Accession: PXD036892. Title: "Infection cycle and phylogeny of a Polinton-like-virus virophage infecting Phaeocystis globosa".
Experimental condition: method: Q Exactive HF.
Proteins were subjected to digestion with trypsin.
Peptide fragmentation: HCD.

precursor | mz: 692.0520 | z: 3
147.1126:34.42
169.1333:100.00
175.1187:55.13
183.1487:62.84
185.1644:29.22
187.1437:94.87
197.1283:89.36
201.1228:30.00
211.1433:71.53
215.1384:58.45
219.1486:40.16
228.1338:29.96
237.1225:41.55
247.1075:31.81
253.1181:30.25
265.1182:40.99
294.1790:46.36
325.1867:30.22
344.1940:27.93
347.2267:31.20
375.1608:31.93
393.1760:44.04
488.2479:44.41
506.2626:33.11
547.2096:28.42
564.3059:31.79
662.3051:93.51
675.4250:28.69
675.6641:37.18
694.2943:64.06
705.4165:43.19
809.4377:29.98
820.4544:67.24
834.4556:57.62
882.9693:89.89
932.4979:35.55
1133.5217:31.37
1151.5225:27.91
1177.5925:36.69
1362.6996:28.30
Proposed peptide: IPVFGVVGKDEVEGSTLSLK
Assignment confidence: strong, 90%
PTMs: none
Molecular formula: C94H156N22O30
Theoretical neutral mass: 2073.1358 Da
Precursor mass error: -0.8 ppm
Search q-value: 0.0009
Neutral mass: 2073.134 Da
Residues the ladder does not order: I1-P2, G5-V7, G8-K9, D10-V12, G14-L17, S18-L19
Ions assigned:
882.9693 y17^2
211.1433 b2
183.1487 a2
834.4556 y8
705.4165 y7
1177.5925 y11
932.4979 y18^2
147.1126 y1
347.2267 y3
809.4377 y16^2
1362.6996 y13
344.1940 internal-PVF